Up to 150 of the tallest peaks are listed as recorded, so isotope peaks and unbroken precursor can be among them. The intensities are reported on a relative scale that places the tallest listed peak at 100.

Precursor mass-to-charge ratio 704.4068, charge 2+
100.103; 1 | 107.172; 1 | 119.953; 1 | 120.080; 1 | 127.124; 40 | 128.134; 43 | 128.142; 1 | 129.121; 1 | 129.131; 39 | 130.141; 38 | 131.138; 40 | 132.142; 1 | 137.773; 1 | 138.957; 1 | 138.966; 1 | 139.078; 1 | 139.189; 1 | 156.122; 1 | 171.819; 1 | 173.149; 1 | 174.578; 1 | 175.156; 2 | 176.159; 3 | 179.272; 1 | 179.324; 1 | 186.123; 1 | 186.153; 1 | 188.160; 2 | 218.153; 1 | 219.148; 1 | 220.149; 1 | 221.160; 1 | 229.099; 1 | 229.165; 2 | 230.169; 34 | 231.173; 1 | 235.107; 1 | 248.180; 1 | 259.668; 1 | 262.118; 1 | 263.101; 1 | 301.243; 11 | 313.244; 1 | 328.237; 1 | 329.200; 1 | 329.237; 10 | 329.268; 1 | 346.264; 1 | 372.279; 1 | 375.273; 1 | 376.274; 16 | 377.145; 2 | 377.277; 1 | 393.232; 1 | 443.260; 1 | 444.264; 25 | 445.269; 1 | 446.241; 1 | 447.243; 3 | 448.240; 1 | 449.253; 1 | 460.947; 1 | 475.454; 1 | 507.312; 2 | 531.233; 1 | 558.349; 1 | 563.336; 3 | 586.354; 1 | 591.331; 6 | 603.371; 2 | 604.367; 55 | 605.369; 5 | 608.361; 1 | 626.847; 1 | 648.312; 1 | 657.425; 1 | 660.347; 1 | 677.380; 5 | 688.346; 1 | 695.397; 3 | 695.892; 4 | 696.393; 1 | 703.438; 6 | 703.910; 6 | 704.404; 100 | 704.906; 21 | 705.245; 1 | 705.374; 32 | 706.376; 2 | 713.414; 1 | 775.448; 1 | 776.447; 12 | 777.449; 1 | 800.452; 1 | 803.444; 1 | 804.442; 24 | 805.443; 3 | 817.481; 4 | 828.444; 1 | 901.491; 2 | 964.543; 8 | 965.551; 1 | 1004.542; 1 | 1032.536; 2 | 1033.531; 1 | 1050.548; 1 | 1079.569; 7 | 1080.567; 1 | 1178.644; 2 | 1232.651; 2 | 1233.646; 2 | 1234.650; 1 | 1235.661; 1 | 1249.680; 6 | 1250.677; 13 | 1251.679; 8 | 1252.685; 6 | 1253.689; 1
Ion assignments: imm. F = 120.080; tag reporter = 127.124; tag reporter = 128.134; tag reporter = 128.142; tag reporter = 129.131; tag reporter = 130.141; tag reporter = 131.138; tag reporter M+1 = 132.142; internal PM = 229.099; tag ion = 230.169; tag ion M+1 = 231.173; internal DF-CO = 235.107; internal FN = 262.118; internal DF = 263.101; a(1) = 301.243; b(1) = 329.237; y(1) = 376.274; internal DFN = 377.145; y(1) M+1 = 377.277; b(2) = 444.264; b(2) M+1 = 445.269; y(2) = 507.312; a(3) = 563.336; y(3)-H2O = 586.354; b(3) = 591.331; y(3) = 604.367; y(3) M+1 = 605.369; b(4)-NH3 = 688.346; precursor-H2O++ = 695.397; precursor-NH3++ = 695.892; precursor-NH3++ M+1 = 696.393; precursor++ = 704.404; precursor++ M+1 = 704.906; a(5) = 776.447; a(5) M+1 = 777.449; y(5)-NH3 = 800.452; b(5) = 804.442; b(5) M+1 = 805.443; y(5) = 817.481; b(6) = 901.491; y(6) = 964.543; y(6) M+1 = 965.551; a(7) = 1004.542; b(7) = 1032.536; b(7) M+1 = 1033.531; y(7) = 1079.569; y(7) M+1 = 1080.567
Proposed peptides: {"(tmt)-VDFNVPMK(tmt)": "secure"}
Modifications: a TMT 6/10/11-plex tag on the N-terminus and a TMT 6/10/11-plex tag on K8; Elemental formula: C59[13C]8H108N12[15N]2O16S; Monoisotopic mass: 1406.7998 Da

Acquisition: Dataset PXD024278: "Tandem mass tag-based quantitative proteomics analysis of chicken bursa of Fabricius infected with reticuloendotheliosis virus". The sample was taken from Gallus gallus. Recorded for this sample: strain: specific-pathogen-free chicken; material: bursa of Fabricius; fraction: 8. The protease used was trypsin. The spectra come from Q Exactive Plus, and fragmentation was by HCD.